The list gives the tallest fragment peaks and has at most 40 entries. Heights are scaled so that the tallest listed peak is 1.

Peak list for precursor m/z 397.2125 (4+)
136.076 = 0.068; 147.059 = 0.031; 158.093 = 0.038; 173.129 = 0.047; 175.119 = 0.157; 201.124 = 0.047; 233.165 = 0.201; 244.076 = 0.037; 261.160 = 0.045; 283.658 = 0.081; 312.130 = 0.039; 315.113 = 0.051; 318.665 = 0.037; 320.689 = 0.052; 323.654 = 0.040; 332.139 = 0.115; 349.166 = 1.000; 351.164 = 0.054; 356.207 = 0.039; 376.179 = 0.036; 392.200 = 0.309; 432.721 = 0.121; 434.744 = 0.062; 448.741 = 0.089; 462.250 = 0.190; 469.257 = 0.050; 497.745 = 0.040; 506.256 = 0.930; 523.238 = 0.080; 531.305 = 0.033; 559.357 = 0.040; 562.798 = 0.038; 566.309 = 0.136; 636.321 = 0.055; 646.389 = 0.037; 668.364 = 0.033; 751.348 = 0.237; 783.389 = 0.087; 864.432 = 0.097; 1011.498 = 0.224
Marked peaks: 175.119 y1, 349.166 y2, 462.250 y3, 261.160 b2, 531.305 b4, 668.364 b5, 783.389 b6, 392.200 b6²⁺, 448.741 b7²⁺, 1011.498 b8, 506.256 b8²⁺, 562.798 b9²⁺, 158.093 y1-NH3, 332.139 y2-NH3, 497.745 b8-NH3²⁺, 233.165 a2, 523.238 int. NRHD
Candidate peptides:
* FLNRHDLDLIC[Propionamide]R - 90%
Mods: propionamide on C11
Calculated mass: 1584.8195 Da
Bond coverage: 9 of 11
Source protein: Serine/threonine-protein phosphatase PP1-beta catalytic subunit (PPP1CB, P62140)
Order taken from the database: F1-L2, N3-R4

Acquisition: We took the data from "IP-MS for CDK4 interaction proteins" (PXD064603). In terms of species, the sample is from Homo sapiens. Sample details: strain: HEK-293T; material: cells; genotype: Flag empty vector; treatment: anti-Flag immunoprecipitation; time: 48 h after transfection; extract: Flag M2-agarose pull-down, SDS-PAGE. The protein sample was treated with trypsin for digestion. Mass spectrometer Orbitrap Fusion Lumos, fragmentation HCD.